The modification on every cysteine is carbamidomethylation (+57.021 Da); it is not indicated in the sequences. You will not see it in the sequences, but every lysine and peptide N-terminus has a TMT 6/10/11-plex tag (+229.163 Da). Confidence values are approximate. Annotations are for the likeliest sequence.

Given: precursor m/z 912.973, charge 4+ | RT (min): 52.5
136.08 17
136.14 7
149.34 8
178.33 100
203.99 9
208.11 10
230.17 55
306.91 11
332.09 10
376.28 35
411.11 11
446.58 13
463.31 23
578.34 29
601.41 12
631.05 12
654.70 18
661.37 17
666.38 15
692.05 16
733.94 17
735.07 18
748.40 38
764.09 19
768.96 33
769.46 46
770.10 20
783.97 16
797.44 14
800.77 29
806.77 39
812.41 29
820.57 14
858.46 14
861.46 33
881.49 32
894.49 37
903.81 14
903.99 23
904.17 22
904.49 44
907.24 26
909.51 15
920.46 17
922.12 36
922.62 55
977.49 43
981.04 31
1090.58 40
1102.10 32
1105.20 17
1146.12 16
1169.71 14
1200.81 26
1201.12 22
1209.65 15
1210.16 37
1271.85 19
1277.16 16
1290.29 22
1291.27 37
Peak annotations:
376.28: y1
463.31: y2
578.34: y3
812.41: y5
981.04: b11^2
692.05: b12^3
1102.10: b13^2
735.07: b13^3
764.09: b14^3
1209.65: b15^2
806.77: b15^3
903.81: b17^3
661.37: y4-CH4SO
748.40: y5-CH4SO
1201.12: b15-NH3^2
136.08: imm. Y
230.17: cleaved tag
1210.16: b15^2 isotope
Possible identities:
  TGEEDKKINEELESQYQQSM[Oxidation]DSK [90%]
Molecular formula: C143[13C]16H258N34[15N]4O56S; Calculated monoisotopic mass: 3647.8648 Da; Protein match: Small acidic protein (SMAP, O00193); Stretches of unproven order: T1-E11, Y16-Q17, S19-M20

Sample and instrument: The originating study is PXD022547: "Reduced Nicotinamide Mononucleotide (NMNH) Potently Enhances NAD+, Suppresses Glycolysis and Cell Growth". This one is from Homo sapiens. Experimental condition: material: cultured cells. Cleaved with trypsin. MS/MS on Orbitrap Fusion Lumos, fragmentation by HCD.